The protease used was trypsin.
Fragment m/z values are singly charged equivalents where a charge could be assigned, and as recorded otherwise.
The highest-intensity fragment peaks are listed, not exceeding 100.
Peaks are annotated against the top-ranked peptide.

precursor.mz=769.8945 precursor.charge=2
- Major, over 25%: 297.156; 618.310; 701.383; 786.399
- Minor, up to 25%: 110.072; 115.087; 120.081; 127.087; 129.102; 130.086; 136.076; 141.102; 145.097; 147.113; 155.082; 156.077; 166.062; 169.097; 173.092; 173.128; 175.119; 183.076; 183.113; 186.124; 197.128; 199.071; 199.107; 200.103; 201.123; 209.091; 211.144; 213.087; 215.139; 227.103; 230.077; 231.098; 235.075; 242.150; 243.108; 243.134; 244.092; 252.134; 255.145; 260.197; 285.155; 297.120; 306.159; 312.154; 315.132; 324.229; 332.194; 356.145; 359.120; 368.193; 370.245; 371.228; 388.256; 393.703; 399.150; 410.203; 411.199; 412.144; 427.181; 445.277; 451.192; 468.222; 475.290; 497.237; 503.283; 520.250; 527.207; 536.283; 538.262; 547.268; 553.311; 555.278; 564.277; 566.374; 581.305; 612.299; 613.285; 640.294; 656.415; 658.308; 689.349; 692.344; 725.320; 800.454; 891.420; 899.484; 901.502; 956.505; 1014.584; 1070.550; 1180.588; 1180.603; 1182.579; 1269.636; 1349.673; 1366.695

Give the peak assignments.
147.11 y1
260.20 y2
388.26 y3
503.28 y4
618.31 y5
689.35 y6
786.40 y7
393.70 y7^2
899.48 y8
956.51 y9
1070.55 y10
1269.64 y12
1366.70 y13
173.09 b2
129.10 y1-H2O
130.09 y1-NH3
370.25 y3-H2O
371.23 y3-NH3
1180.60 y11-H2O
1349.67 y13-NH3
155.08 b2-H2O
252.13 b3-H2O
145.10 a2
242.15 a3
285.16 NGL internal
297.16 PAQ internal
359.12 N(+0.98)DQ internal
399.15 PAN(+0.98)D internal
411.20 PAQN internal
468.22 PAQNG internal
527.21 PAN(+0.98)DQ internal
581.31 PAQNGL internal
640.29 PAN(+0.98)DQL internal

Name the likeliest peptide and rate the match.
#1 ATPAQNGLPAN(+0.98)DQLK - 99%

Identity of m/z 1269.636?
The signal at m/z 1269.636 is annotated y12: the last 12 residues (AQNGLPANDQLK), charge 1+.

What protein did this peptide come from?
Ribosome-binding protein 1 isoform X1 (LOC118275350, A0A9R0DQW3, Spodoptera frugiperda), residues 625 to 639; number of other genes with the same peptide: 1.